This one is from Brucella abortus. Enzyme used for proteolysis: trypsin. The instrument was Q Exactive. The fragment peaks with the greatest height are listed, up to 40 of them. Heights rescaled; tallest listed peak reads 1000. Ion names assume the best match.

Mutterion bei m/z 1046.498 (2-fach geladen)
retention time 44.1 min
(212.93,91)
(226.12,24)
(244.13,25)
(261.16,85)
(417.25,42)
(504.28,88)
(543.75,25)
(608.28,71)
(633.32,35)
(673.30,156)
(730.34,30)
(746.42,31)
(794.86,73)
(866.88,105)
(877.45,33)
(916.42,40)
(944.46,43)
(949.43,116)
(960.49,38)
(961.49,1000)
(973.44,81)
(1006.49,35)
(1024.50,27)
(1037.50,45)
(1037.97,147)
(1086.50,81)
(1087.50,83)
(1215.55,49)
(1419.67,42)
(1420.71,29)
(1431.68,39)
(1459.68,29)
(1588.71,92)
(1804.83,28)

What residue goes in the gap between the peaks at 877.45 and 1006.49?
The separation is 129.04, consistent with glutamate (E) at residue mass 129.04.

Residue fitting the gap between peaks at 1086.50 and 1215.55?
The gap comes to 129.05. The residue that fits is glutamate (E), residue mass 129.04.

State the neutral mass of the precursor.
From (m/z − 1.00728) × 2 we get 2090.981 Da.

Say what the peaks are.
261.16: y_2, 417.25: y_4, 504.28: y_5, 633.32: y_6, 877.45: y_8, 1006.49: y_9, 1419.67: y_12, 673.30: b_6, 949.43: b_8, 1086.50: b_9, 543.75: b_9 2+, 1215.55: b_10, 608.28: b_10 2+, 1459.68: b_12, 730.34: b_12 2+, 1588.71: b_13, 794.86: b_13 2+, 866.88: b_15 2+, 916.42: b_16 2+, 973.44: b_17 2+, 244.13: y_2-NH3, 1431.68: a_12, 1037.50: precursor-H2O 2+, 1037.97: precursor-NH3 2+, 1087.50: b_9 isotope

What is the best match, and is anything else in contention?
1. TREGNDLYHEMIESGVNK	firm, 99%

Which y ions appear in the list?
y2, y4, y5, y6, y8, y9 and y12.